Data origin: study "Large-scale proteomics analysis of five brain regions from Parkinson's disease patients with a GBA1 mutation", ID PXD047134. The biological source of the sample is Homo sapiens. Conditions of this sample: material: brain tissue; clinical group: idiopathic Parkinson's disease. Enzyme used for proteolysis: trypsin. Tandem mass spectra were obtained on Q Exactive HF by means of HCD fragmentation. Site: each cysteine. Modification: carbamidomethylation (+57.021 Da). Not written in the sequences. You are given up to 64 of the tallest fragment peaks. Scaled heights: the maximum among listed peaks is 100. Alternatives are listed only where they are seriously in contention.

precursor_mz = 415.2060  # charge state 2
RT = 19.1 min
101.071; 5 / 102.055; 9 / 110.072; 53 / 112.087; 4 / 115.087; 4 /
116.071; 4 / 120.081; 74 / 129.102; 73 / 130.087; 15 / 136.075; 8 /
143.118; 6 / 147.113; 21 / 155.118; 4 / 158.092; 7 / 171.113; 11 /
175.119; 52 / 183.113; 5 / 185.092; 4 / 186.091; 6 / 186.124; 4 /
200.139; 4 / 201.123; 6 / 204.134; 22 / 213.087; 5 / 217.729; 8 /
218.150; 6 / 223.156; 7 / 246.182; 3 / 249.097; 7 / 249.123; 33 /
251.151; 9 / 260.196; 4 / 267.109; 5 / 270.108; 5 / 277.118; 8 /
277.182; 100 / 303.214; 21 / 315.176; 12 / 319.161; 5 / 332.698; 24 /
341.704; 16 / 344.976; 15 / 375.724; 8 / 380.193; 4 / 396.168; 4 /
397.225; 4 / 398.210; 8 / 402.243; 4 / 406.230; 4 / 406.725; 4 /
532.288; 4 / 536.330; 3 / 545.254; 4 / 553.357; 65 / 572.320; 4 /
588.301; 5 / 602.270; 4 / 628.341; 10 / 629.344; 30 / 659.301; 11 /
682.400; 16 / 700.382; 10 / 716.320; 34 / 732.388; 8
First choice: LGGGPDDAK
Confidence in the match: 0.90
PTMs: none; Elemental formula: C34H56N10O14; Precursor error: -0.4 ppm; From protein: RAC-gamma serine/threonine-protein kinase (AKT3, Q9Y243); Residues whose order the peaks leave open: P5-D7
Ions assigned: 129.102 = y1-H2O | 130.087 = y1-NH3 | 143.118 = a2 | 147.113 = y1 | 171.113 = b2 | 200.139 = a3 | 201.123 = y2-NH3 | 218.150 = y2 | 545.254 = y5 | 659.301 = y7 | 716.320 = y8